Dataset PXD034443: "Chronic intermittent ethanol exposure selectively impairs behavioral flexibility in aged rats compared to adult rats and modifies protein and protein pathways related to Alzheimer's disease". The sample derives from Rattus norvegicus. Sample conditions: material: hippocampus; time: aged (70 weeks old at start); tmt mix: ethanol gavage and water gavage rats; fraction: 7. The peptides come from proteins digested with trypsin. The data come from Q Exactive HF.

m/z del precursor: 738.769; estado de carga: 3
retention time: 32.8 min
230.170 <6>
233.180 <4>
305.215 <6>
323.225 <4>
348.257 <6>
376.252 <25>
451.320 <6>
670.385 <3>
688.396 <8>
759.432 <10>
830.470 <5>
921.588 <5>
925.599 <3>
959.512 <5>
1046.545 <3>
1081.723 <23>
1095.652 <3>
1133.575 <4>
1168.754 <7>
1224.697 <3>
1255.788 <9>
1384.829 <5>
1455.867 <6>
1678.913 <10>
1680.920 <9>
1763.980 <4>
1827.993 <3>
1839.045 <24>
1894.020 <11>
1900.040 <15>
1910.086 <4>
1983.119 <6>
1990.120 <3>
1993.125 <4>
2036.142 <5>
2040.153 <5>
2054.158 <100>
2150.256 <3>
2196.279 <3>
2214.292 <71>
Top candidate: [TMTpro]-APSQAAESSPTK[TMTpro]K[TMTpro] - confident
Mods: a TMTpro tag on the N-terminus, a TMTpro tag on K12 and a TMTpro tag on K13
Formula: C78[13C]21H167N19[15N]6O30
Monoisotopic mass: 2213.2837 Da
Share of listed intensity explained: 52%
Bond coverage: 8 of 12
From protein: Similar to RalBP1 associated Eps domain containing protein 2 (RalBP1-interacting protein 2) (Predicted) (Reps2, A6K2P2)
Location: 531-543
Neutral mass: 2213.285 Da
Annotation:
230.170 <6> = unknown
233.180 <4> = unknown
305.215 <6> = tag ion
323.225 <4> = unknown
348.257 <6> = a1
376.252 <25> = b1
451.320 <6> = y1
670.385 <3> = b4-H2O
688.396 <8> = b4
759.432 <10> = b5
830.470 <5> = b6
921.588 <5> = unknown
925.599 <3> = unknown
959.512 <5> = b7
1046.545 <3> = b8
1081.723 <23> = y4
1095.652 <3> = unknown
1133.575 <4> = b9
1168.754 <7> = y5
1224.697 <3> = unknown
1255.788 <9> = y6
1384.829 <5> = y7
1455.867 <6> = y8
1678.913 <10> = unknown
1680.920 <9> = unknown
1763.980 <4> = b12
1827.993 <3> = unknown
1839.045 <24> = y12
1894.020 <11> = unknown
1900.040 <15> = unknown
1910.086 <4> = unknown
1983.119 <6> = unknown
1990.120 <3> = unknown
1993.125 <4> = unknown
2036.142 <5> = unknown
2040.153 <5> = unknown
2054.158 <100> = unknown
2150.256 <3> = unknown
2196.279 <3> = unknown
2214.292 <71> = prec